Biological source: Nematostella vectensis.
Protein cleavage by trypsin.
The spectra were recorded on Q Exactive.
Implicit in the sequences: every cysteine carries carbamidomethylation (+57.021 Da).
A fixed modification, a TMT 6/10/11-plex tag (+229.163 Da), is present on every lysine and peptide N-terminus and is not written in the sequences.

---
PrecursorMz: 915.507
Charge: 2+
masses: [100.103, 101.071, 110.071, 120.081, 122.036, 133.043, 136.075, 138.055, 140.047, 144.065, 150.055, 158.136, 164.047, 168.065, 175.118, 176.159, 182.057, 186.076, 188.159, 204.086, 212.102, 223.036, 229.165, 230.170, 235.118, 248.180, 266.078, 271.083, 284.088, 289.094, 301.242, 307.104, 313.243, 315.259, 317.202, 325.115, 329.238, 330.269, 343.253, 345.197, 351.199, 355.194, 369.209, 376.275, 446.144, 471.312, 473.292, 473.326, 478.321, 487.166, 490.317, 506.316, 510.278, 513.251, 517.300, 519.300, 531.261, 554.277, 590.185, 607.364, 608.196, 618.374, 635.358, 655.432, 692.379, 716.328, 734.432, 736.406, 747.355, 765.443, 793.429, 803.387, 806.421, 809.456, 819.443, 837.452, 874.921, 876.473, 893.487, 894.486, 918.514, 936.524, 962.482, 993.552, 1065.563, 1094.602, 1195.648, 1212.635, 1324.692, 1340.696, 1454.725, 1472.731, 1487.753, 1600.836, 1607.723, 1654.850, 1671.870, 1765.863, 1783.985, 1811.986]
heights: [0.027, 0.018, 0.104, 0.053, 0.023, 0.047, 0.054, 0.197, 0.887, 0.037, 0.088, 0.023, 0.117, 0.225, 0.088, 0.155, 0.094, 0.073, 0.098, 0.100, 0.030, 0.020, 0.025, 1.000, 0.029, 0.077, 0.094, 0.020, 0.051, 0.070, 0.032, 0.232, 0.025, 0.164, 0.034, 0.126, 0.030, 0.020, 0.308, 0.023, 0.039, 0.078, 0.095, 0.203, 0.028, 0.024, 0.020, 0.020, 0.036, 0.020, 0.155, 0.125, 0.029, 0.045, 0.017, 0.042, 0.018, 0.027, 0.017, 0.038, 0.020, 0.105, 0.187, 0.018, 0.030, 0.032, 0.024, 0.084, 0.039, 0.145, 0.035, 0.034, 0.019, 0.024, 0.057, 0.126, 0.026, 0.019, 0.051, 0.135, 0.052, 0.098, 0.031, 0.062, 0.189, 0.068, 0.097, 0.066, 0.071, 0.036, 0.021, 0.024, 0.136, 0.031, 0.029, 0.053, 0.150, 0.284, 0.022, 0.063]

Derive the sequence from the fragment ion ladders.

The precursor is at m/z 915.507, its charge is 2+, and its neutral mass is 1828.999 Da.

The y ladder begins at 19.018 (water plus a proton) and is read from the C-terminus:
y1 376.275: +357.257 = K(+229.16)
y2 490.317: +114.042 = N
y3 618.374: +128.057 = Q
y4 765.443: +147.069 = F
y5 894.486: +129.043 = E
y6 993.552: +99.066 = V
y7 1094.602: +101.050 = T
y8 1195.648: +101.046 = T
y9 1324.692: +129.044 = E
y10 1487.753: +163.061 = Y
Gap from the last y ion to MH+: 342.25 = L/I with the terminal +229.16

Reading from the N-terminal end, the b series starts at a proton (1.007):
b1 343.253: +342.246 = L/I with the terminal +229.16
b2 506.316: +163.063 = Y
b3 635.358: +129.042 = E
b4 736.406: +101.048 = T
b5 837.452: +101.046 = T
b6 936.524: +99.072 = V
b7 1065.563: +129.039 = E
b8 1212.635: +147.072 = F
b9 1340.696: +128.061 = Q
b10 1454.725: +114.029 = N
From the end of the b ladder to the whole peptide (MH+, less water): 357.27 = K(+229.16)

Assigned peptide LYETTVEFQNK, theoretical mass 1828.998 Da. The mass differences alone cannot distinguish L from I.

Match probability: 0.99
Matched peaks:
101.071,Imm-Q
120.081,Imm-F
136.075,Imm-Y
230.170,whole tag
315.259,a1
343.253,b1
376.275,y1
473.292,y2-NH3
478.321,a2
490.317,y2
506.316,b2
607.364,a3
618.374,y3
635.358,b3
736.406,b4
765.443,y4
809.456,a5
819.443,b5-H2O
837.452,b5
876.473,y5-H2O
894.486,y5
918.514,b6-H2O
936.524,b6
993.552,y6
1065.563,b7
1094.602,y7
1195.648,y8
1212.635,b8
1324.692,y9
1340.696,b9
1454.725,b10
1487.753,y10